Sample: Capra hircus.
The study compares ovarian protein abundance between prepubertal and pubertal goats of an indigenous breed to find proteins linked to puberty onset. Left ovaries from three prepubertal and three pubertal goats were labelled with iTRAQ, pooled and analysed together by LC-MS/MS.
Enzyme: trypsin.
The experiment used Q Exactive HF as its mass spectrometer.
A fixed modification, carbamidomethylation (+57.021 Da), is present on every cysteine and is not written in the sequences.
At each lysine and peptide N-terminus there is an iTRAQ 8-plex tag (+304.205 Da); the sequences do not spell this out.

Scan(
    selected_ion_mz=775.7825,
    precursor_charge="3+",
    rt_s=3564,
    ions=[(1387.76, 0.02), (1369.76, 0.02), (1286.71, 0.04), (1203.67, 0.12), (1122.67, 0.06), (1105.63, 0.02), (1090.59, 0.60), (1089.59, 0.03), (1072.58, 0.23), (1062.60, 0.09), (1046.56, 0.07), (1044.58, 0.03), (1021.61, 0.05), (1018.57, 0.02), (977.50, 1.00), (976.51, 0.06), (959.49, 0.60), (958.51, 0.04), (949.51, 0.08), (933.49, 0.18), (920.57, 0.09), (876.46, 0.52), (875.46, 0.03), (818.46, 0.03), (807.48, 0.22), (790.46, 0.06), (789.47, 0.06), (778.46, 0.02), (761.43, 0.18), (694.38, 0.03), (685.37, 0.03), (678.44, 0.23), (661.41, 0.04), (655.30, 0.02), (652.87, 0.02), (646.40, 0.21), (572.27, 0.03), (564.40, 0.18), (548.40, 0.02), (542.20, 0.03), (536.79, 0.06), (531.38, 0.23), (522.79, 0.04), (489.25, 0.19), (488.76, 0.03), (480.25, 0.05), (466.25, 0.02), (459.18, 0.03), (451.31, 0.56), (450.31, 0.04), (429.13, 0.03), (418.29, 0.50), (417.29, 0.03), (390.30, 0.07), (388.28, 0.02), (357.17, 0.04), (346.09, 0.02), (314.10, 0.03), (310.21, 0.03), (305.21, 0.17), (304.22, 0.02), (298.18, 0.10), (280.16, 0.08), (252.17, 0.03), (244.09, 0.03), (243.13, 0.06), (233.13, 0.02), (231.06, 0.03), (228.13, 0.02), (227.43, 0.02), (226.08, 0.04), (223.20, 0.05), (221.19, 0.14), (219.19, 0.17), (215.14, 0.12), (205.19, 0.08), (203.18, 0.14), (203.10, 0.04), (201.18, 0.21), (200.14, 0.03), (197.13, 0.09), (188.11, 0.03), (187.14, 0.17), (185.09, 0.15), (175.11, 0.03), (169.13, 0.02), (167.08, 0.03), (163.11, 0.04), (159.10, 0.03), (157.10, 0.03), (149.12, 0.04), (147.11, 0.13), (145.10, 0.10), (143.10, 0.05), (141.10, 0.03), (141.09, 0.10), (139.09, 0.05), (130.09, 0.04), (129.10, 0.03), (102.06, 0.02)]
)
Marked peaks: y1 at 451.31 | y2 at 564.40 | y3 at 678.44 | y4 at 807.48 | y5 at 920.57 | y6 at 1021.61 | y7 at 1122.67 | b1 at 418.29 | b2 at 531.38 | b3 at 646.40 | b4 at 761.43 | b5 at 876.46 | b6 at 977.50 | b7 at 1090.59 | b8 at 1203.67 | y3-NH3 at 661.41 | y4-H2O at 789.47 | y4-NH3 at 790.46 | y7-NH3 at 1105.63 | b6-H2O at 959.49 | b7-H2O at 1072.58 | b9-H2O at 1286.71 | b10-H2O at 1387.76 | a1 at 390.30 | a6 at 949.51 | a7 at 1062.60 | TT-CO internal at 175.11 | TT-H2O internal at 185.09 | NL-CO internal at 200.14 | TT internal at 203.10 | EN-H2O internal at 226.08 | NL internal at 228.13 | DD internal at 231.06 | LE internal at 243.13 | EN internal at 244.09 | DDD internal at 346.09 | LEN internal at 357.17 | imm E at 102.06 | tag ion at 305.21
Peptide candidates:
1) ILDDDTIITTLENLK: firm
PTMs: only the fixed ones
Theoretical neutral mass: 2324.3300 Da
Bonds covered: 14 of 14
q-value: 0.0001
Protein match: Cytoplasmic dynein 1 heavy chain 1 (DYNC1H1, A0A452FYL3)